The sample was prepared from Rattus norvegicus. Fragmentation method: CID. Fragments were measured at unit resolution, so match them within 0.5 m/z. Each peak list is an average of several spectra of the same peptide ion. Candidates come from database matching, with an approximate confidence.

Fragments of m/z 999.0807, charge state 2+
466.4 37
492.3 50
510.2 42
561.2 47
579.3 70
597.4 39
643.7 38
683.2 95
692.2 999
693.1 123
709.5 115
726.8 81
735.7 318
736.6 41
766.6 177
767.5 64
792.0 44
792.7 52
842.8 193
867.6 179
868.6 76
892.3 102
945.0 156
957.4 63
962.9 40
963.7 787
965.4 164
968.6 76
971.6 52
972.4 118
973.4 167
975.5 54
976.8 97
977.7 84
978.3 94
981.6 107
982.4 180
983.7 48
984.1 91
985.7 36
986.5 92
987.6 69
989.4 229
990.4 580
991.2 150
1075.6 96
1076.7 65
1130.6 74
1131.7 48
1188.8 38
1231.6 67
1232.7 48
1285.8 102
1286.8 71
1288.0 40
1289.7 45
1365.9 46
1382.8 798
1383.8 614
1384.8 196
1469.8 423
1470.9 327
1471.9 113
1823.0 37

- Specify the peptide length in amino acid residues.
  The peptide is 20 residues long.

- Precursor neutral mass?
  1996.147 Da; that is (m/z − 1.00728) times 2.

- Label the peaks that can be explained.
  709.5 → y(7)
766.6 → y(8)
867.6 → y(9)
1075.6 → y(11)
1188.8 → y(12)
1285.8 → y(13)
643.7 → y(13)²⁺
1382.8 → y(14)
692.2 → y(14)²⁺
1469.8 → y(15)
735.7 → y(15)²⁺
792.0 → y(16)²⁺
842.8 → y(17)²⁺
892.3 → y(18)²⁺
1130.6 → b(11)
1823.0 → b(19)
1365.9 → y(14)-NH3
597.4 → b(6)-H2O
975.5 → b(10)-H2O
990.4 → precursor-H2O²⁺
767.5 → y(8) iso1
868.6 → y(9) iso1
1076.7 → y(11) iso1
1131.7 → b(11) iso1
1286.8 → y(13) iso1
1383.8 → y(14) iso1
1470.9 → y(15) iso1

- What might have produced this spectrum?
  LTVTISPPLAHTGPGPVLAR [0.99]